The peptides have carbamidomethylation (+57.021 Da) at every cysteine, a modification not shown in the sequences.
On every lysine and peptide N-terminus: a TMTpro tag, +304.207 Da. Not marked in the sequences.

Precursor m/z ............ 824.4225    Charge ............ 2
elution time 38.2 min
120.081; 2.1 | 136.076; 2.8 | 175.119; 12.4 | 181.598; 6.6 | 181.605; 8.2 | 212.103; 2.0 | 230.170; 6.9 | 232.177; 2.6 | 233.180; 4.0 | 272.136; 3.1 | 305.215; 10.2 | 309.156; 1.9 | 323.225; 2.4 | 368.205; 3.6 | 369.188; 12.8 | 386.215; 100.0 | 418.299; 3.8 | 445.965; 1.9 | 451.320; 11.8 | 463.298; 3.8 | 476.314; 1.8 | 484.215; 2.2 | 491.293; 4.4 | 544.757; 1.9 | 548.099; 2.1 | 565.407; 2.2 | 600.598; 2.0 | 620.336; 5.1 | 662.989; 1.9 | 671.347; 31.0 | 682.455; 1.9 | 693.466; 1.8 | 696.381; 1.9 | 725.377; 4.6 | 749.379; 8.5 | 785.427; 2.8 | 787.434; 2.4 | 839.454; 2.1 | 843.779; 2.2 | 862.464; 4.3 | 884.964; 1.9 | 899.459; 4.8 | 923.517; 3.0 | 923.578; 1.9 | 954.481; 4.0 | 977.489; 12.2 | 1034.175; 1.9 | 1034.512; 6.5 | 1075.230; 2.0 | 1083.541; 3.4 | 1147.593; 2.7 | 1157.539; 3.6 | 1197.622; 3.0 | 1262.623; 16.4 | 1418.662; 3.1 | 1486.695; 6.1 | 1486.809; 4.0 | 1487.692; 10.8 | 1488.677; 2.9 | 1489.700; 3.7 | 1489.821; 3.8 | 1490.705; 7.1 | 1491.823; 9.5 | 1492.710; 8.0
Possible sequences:
  WEELDGLDPNR - secure
Elemental formula: C66[13C]7H111N17[15N]2O24 | Monoisotopic mass: 1646.8225 Da | Share of listed intensity explained: 60% | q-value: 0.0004 | Source protein: Nucleobindin-1 (Nucb1, Q02819) | Residues: 231-241 | Protein's organism: Mus musculus | Precursor neutral mass: 1646.830 Da | Termini: one end was not made by the enzyme
Ions assigned: 386.215 -> y3; 671.347 -> y6; 1262.623 -> b8; 369.188 -> y3-NH3; 175.119 -> y1; 977.489 -> b5; 305.215 -> tag ion; 749.379 -> b3; 1034.512 -> b6; 620.336 -> b2; 899.459 -> y8; 491.293 -> b1; 862.464 -> b4; 463.298 -> a1; 368.205 -> y3-H2O; 1157.539 -> y10; 272.136 -> y2-NH3; 1147.593 -> b7; 484.215 -> y4-NH3; 212.103 -> internal PN

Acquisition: Organism(s): Mus musculus. The digestion used trypsin. Instrument and fragmentation method: Orbitrap Eclipse, HCD.